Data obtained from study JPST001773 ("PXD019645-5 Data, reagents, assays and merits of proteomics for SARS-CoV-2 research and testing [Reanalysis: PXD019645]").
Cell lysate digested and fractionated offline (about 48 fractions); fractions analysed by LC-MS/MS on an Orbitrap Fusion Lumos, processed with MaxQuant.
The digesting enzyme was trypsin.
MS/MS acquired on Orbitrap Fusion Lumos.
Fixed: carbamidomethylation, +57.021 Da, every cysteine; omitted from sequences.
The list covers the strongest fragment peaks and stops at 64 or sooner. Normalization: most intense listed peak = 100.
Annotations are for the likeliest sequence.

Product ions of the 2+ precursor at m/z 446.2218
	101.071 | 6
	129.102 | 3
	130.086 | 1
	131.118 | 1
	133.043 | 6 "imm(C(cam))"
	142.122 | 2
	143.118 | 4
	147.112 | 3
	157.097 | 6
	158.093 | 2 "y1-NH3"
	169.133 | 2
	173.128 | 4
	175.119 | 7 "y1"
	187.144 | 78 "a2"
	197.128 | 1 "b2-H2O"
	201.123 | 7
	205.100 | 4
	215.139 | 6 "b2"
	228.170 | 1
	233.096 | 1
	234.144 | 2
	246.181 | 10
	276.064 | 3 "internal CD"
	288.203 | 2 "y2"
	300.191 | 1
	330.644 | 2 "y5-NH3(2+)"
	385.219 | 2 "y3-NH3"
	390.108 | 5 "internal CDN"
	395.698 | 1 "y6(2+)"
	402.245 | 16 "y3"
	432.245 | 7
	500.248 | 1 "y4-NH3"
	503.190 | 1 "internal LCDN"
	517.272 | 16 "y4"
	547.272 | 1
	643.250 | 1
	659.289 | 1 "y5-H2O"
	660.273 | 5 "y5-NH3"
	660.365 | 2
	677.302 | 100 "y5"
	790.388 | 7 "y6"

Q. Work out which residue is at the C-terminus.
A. That is arginine (R).

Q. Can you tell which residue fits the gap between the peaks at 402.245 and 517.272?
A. The spacing of 115.027 matches aspartate (D), whose residue mass is 115.027.

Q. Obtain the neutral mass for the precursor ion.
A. With 1.00728 as the proton mass, (m/z − 1.00728) × 2 = 890.429 Da.

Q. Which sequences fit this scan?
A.
1) TLCDNLR, probability 0.99

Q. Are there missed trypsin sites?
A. None present.

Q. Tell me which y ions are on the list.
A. y1, y2, y3, y4, y5 and y6.